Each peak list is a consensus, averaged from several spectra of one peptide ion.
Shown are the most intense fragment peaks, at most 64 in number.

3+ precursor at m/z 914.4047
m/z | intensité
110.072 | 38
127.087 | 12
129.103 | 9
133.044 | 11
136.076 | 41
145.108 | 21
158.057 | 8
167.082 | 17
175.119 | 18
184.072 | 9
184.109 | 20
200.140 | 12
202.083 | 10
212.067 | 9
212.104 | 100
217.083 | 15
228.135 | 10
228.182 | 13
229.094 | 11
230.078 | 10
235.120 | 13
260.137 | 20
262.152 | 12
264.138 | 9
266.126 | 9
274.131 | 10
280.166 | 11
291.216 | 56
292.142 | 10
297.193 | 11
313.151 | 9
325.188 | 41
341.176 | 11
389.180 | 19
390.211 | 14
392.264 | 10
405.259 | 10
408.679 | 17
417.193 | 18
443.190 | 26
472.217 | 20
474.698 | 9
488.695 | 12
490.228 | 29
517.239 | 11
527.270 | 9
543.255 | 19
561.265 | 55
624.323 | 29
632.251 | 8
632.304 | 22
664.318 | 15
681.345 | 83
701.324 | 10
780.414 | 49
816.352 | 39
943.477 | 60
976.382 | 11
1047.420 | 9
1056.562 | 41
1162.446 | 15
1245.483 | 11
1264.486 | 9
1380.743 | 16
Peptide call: [+144.1021]-DETAAS[+79.9663]DC[+57.0215]ADTPNILYVGPHQSR, probability 0.99
Modifications: an iTRAQ 4-plex tag on the N-terminus, phosphorylation on S6 and carbamidomethylation on C8 | Formula: C108[13C]3H174N32[15N]O44PS | Monoisotopic mass: 2740.1922 Da | Share of listed intensity explained: 74% | Backbone bonds with an ion: 15 of 22
Peaks accounted for:
110.072,imm(H)
133.044,imm(C(cam))
136.076,imm(Y)
145.108,whole tag
175.119,y1
184.109,internal PN-CO
200.140,internal NI-CO
212.104,internal PN
217.083,internal DT
228.135,internal NI
235.120,internal PH
260.137,b1
262.152,y2
264.138,y4²⁺
266.126,internal HQ
292.142,internal GPH
313.151,internal TPN
325.188,internal PNI
341.176,y6²⁺
389.180,b2
390.211,y3
472.217,b3-H2O
490.228,b3
527.270,y4
543.255,b4-H2O
561.265,b4
624.323,y5
632.304,b5
664.318,y6-NH3
681.345,y6
701.324,b6-H3PO4
780.414,y7
816.352,b7-H3PO4
943.477,y8
976.382,b8-H3PO4
1047.420,b9-H3PO4
1056.562,y9
1162.446,b10-H3PO4
1380.743,y12

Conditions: The sample analysed here came from Plasmodium falciparum. Fragmentation: HCD.